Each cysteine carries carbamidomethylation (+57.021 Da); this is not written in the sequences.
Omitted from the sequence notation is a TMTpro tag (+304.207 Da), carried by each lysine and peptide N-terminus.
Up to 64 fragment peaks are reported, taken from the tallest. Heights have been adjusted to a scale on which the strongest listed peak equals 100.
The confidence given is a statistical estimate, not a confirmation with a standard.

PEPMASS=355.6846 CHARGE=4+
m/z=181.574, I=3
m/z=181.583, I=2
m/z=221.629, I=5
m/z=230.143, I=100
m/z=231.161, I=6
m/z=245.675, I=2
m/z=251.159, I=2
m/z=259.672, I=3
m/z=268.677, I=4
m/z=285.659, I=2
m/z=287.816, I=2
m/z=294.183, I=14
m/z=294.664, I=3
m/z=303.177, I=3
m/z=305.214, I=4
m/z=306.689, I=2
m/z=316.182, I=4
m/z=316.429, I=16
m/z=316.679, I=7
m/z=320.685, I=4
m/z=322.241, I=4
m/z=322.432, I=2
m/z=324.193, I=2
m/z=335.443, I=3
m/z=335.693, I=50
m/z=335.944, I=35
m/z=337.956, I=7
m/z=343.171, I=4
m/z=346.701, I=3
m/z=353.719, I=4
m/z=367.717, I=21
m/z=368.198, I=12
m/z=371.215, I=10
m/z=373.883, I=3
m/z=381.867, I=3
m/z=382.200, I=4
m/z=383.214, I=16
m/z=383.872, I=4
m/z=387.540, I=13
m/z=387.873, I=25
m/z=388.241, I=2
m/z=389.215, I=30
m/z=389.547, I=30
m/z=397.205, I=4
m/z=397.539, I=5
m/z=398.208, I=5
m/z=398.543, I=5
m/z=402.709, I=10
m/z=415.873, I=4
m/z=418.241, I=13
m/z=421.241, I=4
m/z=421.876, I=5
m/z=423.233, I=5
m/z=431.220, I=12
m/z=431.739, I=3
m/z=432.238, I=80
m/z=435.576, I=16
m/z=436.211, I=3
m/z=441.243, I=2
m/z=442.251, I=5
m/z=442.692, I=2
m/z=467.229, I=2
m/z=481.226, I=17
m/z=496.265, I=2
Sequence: RGS(ph)FEAGRR
ID confidence: near certain, 99%
Chemical formula: C50[13C]7H96N19[15N]2O19P
Calculated mass: 1418.7105 Da
Error: -0.8 ppm
Share of listed intensity explained: 47%
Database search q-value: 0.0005
From protein: Sarcoplasmic/endoplasmic reticulum calcium ATPase regulator ARLN (Arln, Q99M08)
Species: Mus musculus
Ions assigned:
  221.63 y4-NH3++
  230.14 y4++
  231.16 b1++
  251.16 b2-NH3++
  259.67 b2++
  285.66 y5-H2O++
  294.18 b3-H3PO4++
  294.66 y5++
  305.21 intact tag
  343.17 b3++
  367.72 b4-H3PO4++
  368.20 y6++
  371.22 y3-NH3
  388.24 y3
  402.71 y7-H3PO4++
  415.87 b8+++
  431.22 y8-H3PO4++
  432.24 b5-H3PO4++
  442.25 y4-NH3
  442.69 y7-H2O++
  481.23 b5++
  496.27 b7-H3PO4++

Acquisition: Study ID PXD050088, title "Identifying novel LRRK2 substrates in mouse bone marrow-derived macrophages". The analysed material came from Mus musculus. Cells lysed in urea buffer, reduced, alkylated, digested with LysC and trypsin, TMTpro 16-plex labelled and pooled. Phosphopeptides enriched by sequential metal oxide affinity chromatography (SMOAC), basic reversed-phase fractionated, analysed on an Orbitrap Eclipse with HCD MS2 or SPS MS3. The sample was digested using trypsin. Acquired on Orbitrap Eclipse with CID.